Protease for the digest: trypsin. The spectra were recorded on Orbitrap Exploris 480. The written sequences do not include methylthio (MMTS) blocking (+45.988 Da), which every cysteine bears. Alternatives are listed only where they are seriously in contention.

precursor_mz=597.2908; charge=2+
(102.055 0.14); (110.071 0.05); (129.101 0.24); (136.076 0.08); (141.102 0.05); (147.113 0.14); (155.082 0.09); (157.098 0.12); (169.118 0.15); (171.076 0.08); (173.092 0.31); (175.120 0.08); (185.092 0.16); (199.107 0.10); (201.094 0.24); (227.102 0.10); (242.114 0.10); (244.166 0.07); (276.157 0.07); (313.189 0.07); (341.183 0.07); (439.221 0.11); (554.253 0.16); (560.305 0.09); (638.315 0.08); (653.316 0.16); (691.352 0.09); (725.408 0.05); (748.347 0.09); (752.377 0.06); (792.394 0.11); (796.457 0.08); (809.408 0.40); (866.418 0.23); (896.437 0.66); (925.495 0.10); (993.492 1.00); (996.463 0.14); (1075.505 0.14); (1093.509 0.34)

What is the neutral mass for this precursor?
It comes to 1192.567 Da, via (m/z − 1.00728) × 2.

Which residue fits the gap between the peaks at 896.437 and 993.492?
Taking the difference yields 97.055, in agreement with proline (P), residue mass 97.053.

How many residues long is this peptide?
It has 11 residues.

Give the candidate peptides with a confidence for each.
{"AEPSGVVDYEK": "90%"}

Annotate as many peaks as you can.
102.055 [immonium E], 129.101 [y1-H2O], 136.076 [immonium Y], 147.113 [y1], 157.098 [internal GV], 173.092 [a2], 185.092 [internal PS], 199.107 [internal EP-CO], 227.102 [internal EP], 242.114 [internal PSG], 276.157 [y2], 341.183 [internal PSGV], 439.221 [y3], 554.253 [y4], 653.316 [y5], 752.377 [y6], 809.408 [y7], 896.437 [y8], 993.492 [y9]

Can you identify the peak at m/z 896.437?
Identity of m/z 896.437: y8 - the last 8 residues (SGVVDYEK), charge 1+.

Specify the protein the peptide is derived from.
Annexin (ANXA2, A0AAD8FQM1, Acipenser oxyrinchus), residues 179 to 189.

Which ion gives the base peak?
You are looking at y9 at m/z 993.492, which corresponds to the last 9 residues (PSGVVDYEK), charge 1+.